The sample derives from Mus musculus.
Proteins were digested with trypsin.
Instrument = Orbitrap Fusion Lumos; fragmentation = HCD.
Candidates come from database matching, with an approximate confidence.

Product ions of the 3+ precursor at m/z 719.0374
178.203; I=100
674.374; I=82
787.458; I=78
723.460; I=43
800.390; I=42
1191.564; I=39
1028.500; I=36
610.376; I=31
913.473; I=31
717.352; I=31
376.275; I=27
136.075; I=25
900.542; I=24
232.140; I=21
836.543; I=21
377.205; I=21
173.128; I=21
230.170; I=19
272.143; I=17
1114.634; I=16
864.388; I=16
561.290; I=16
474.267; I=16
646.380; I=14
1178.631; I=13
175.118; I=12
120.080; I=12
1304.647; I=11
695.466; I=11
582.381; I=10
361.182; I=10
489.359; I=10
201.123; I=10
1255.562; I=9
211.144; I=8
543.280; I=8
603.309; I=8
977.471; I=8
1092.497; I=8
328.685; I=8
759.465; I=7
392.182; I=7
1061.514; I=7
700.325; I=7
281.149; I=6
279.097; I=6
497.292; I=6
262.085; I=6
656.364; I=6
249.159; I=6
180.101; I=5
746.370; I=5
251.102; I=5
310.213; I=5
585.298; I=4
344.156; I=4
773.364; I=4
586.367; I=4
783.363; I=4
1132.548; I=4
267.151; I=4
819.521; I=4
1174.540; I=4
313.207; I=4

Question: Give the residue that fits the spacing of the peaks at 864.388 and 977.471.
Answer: Between the peaks lies a gap of 113.083, matching leucine or isoleucine (L/I), for which the residue mass is 113.084.

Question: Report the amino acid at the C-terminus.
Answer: Arginine (R)

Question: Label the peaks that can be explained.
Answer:
674.374	b4
787.458	b5
723.460	b5-CH4SO
800.390	y7-CH4SO
1191.564	y10-CH4SO
1028.500	y9-CH4SO
610.376	b4-CH4SO
913.473	y8-CH4SO
717.352	y6
136.075	Imm-Y
900.542	b6
232.140	y2
836.543	b6-CH4SO
377.205	b1
173.128	int. SL-CO
230.170	tag ion
1114.634	b8-CH4SO
864.388	y7
561.290	b3
646.380	a4
1178.631	b8
175.118	y1
1304.647	y11-CH4SO
361.182	y3
201.123	int. SL
1255.562	y10
543.280	b3-H2O
603.309	y5
977.471	y8
1092.497	y9
759.465	a5
392.182	int. IYD
700.325	y6-NH3
279.097	int. YD
497.292	b3-CH4SO
262.085	int. M(ox)N
656.364	b4-H2O
251.102	int. YD-CO
585.298	y5-H2O
344.156	y3-NH3

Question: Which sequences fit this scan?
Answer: (tmt)-M(ox)PSLIIYDIM(ox)NELEGR
Confidence in the match: 0.99

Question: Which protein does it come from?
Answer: Small ribosomal subunit protein mS39 (Ptcd3, Q14C51), residues 388 to 403.

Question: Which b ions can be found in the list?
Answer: b1, b3, b4, b5, b6 and b8.